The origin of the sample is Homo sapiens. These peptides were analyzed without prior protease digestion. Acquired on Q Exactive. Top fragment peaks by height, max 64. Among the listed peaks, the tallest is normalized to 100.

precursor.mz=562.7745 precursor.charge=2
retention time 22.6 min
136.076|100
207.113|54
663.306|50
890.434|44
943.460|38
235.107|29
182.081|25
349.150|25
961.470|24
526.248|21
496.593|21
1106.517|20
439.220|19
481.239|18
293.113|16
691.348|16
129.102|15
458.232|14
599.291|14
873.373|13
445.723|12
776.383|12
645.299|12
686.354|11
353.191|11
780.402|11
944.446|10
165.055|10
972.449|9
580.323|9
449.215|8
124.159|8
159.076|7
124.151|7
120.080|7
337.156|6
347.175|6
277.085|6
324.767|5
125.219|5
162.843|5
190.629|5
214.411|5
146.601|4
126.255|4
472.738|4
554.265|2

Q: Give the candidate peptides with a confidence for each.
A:
- YANLHSKEY, 99%

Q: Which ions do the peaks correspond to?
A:
imm Y	136.076
y1	182.081
a2	207.113
b2	235.107
y2-18	293.113
b3	349.150
int(HSK)	353.191
y3	439.220
y7^2+	445.723
y8^2+	481.239
y4	526.248
b5	599.291
y5-18	645.299
y5	663.306
y7	890.434
b8	943.460
y8-17	944.446
y8	961.470

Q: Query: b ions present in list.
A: b2, b3, b5 and b8.

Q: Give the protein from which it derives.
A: Geranylgeranyl pyrophosphate synthase (GGPS1, O95749), residues 190 to 198.

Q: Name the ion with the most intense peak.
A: The identity of the m/z 136.076 peak is imm Y: the immonium ion of tyrosine.

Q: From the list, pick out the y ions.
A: y1, y3, y4, y5, y7 and y8.